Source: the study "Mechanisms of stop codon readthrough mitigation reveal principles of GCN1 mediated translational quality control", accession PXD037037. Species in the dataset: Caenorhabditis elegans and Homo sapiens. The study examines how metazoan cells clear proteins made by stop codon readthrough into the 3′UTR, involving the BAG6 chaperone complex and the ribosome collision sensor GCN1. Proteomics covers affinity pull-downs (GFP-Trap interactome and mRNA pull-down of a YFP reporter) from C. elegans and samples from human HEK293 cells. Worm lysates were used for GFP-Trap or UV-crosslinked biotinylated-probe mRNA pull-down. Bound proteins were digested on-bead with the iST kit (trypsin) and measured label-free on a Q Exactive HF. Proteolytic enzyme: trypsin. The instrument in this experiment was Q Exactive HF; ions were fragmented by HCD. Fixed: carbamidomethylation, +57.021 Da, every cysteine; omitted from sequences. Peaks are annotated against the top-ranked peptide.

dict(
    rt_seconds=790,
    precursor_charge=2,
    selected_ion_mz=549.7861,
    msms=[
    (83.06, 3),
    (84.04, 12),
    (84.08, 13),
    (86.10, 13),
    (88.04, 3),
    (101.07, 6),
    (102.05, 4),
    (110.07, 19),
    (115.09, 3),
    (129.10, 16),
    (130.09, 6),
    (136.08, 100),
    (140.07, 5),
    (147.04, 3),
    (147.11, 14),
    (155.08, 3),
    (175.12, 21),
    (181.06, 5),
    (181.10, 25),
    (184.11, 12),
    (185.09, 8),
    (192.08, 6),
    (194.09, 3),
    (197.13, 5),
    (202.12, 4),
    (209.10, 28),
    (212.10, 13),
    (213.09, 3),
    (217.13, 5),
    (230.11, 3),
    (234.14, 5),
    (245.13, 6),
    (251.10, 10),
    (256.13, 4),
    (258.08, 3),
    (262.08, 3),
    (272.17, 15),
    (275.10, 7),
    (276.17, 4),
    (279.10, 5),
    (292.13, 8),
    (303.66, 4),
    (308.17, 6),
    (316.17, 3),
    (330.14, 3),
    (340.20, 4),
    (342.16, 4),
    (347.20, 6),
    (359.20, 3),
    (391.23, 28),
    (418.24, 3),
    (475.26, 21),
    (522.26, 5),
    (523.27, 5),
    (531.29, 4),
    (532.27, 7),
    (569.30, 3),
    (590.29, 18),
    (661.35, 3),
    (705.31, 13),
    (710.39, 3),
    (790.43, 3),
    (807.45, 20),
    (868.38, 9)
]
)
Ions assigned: 84.04 -> Q-NH3 immonium, 84.08 -> K-NH3 immonium, 86.10 -> L/I immonium, 101.07 -> Q immonium, 110.07 -> H immonium, 129.10 -> y1-H2O, 130.09 -> y1-NH3, 136.08 -> Y immonium, 147.11 -> y1, 275.10 -> b2-NH3, 292.13 -> b2, 710.39 -> y6, 790.43 -> y7-NH3, 807.45 -> y7
Best candidate: YQPLQNHAK (fairly high, 90%)
Modifications: none; Elemental formula: C49H75N15O14; Calculated mass: 1097.5618 Da; Matched intensity: 40%; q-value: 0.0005; Protein match: LINE-1 retrotransposable element ORF1 protein (L1RE1, Q9UN81); Taxon: Homo sapiens; Observed mass: 1097.558 Da
Probably mixed in: QTYDDGAATR, 2+, precursor 549.25. Ions: 175.12 -> y1, 230.11 -> b2, 276.17 -> y2, 347.20 -> y3, 418.24 -> y4, 475.26 -> y5, 590.29 -> y6, 705.31 -> y7, 868.38 -> y8